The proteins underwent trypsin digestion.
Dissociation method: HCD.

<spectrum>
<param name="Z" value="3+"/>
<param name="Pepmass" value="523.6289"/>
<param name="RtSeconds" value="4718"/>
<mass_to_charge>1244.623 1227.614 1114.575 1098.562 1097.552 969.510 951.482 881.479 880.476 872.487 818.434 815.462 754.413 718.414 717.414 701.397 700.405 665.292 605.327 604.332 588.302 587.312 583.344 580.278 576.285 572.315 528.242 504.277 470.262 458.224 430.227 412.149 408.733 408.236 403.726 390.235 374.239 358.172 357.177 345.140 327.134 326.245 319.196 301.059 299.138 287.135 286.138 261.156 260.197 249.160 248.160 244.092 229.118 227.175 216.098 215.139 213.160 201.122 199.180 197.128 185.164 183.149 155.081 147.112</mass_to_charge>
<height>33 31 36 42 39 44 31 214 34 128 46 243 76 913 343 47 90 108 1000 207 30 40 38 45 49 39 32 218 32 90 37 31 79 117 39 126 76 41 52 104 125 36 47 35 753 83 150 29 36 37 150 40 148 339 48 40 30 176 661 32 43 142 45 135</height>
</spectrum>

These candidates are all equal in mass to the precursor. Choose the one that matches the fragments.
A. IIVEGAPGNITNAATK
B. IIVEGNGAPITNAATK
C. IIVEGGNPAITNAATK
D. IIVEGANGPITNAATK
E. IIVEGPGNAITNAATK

Pick D, IIVEGANGPITNAATK.

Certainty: 99%
Marked peaks: 147.112 (y1); 248.160 (y2); 319.196 (y3); 390.235 (y4); 504.277 (y5); 605.327 (y6); 718.414 (y7); 815.462 (y8); 408.236 (y8++); 872.487 (y9); 1114.575 (y12); 227.175 (b2); 326.245 (b3); 583.344 (b6); 754.413 (b8); 587.312 (y6-H2O); 588.302 (y6-NH3); 700.405 (y7-H2O); 969.510 (y10-NH3); 1097.552 (y12-NH3); 199.180 (a2); 155.081 (internal-GP); 185.164 (internal-IV-CO); 197.128 (internal-IT-H2O); 201.122 (internal-VE-CO); 213.160 (internal-IV); 215.139 (internal-IT); 216.098 (internal-TN); 229.118 (internal-VE); 286.138 (internal-VEG); 287.135 (internal-TNA); 357.177 (internal-VEGA); 358.172 (internal-TNAA); 1098.562 (y12-NH3 13C)